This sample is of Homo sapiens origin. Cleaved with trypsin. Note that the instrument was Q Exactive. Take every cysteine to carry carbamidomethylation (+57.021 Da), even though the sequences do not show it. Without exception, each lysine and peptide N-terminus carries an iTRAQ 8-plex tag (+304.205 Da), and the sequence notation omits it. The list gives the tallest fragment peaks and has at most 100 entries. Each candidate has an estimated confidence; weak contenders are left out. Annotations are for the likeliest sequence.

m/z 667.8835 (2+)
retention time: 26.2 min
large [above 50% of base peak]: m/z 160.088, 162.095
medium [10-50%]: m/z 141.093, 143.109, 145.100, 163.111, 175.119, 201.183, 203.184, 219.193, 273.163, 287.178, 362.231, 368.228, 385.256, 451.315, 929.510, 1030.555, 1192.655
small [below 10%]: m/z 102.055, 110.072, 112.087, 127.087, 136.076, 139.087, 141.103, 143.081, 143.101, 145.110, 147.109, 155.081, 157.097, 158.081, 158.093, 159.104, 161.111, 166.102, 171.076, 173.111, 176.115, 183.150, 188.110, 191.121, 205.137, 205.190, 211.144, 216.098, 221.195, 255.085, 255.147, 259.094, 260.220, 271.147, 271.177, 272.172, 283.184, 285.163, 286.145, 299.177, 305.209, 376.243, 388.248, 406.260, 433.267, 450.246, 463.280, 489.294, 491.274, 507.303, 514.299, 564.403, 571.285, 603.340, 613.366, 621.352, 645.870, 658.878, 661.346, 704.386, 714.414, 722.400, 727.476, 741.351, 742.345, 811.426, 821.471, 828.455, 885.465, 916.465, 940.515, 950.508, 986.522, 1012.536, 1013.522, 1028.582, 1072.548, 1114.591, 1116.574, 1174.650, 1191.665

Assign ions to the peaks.
y1 +R (175.119) | y3 +PL (385.256) | y4 +E (514.299) | y5 +V (613.366) | y6 +T (714.414) | y7 +N (828.455) | y8 +T (929.510) | b1 +T (406.260) | b2 +T (507.303) | b3 +N (621.352) | b4 +T (722.400) | b5 +V (821.471) | b6 +E (950.508) | y1-NH3 (158.093) | y2-NH3 (271.177) | y3-NH3 (368.228) | y7-NH3 (811.426) | b2-H2O (489.294) | b3-H2O (603.340) | b4-H2O (704.386) | p-H2O^2+ (658.878) | E immonium (102.055) | R-NH3 immonium (112.087)

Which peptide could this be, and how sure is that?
{"TTNTVEPLR": 0.99}

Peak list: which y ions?
y1, y3, y4, y5, y6, y7 and y8.

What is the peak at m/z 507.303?
The annotation at m/z 507.303 is b2, which stands for the first 2 residues (TT), charge 1+.

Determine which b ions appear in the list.
b1, b2, b3, b4, b5 and b6.